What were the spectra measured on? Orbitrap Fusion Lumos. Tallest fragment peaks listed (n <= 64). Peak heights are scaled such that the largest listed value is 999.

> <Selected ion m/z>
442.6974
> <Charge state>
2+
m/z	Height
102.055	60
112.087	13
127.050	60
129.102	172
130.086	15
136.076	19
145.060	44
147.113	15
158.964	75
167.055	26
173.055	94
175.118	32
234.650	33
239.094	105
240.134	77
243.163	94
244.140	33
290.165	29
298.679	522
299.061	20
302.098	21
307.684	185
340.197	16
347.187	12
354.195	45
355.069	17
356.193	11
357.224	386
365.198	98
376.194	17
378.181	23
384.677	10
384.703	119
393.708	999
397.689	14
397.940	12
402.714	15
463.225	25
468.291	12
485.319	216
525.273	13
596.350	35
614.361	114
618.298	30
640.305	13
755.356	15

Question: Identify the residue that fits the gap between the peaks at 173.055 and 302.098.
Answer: The difference is 129.043, which corresponds to glutamate (E), residue mass 129.043.

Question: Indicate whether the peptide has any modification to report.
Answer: Yes. Modification entry: phosphorylation on S6.

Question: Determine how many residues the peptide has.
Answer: It contains 7 residues.

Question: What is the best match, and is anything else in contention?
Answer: GDEKLS(+79.97)R [secure]

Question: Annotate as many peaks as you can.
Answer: y1 +R at 175.12, b2 +GD at 173.06, b3 +E at 302.10, y2-H3PO4 at 244.14, y3-H3PO4 at 357.22, y4-H3PO4 at 485.32, y4-H3PO4^2+ at 243.16, y5-H3PO4 at 614.36, y5-H3PO4^2+ at 307.68, y6-H3PO4^2+ at 365.20, b5-H2O at 525.27, a2 at 145.06, parent-H3PO4^2+ at 393.71, imm. E at 102.06, imm. R-NH3 at 112.09

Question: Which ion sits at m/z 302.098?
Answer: Ion b3 is the peak at m/z 302.098: the first 3 residues (GDE), charge 1+.

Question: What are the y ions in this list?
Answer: y1.

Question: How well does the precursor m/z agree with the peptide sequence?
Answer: Against the calculated m/z of 442.6973, the error is +0.2 ppm.

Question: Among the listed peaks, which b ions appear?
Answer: b2 and b3.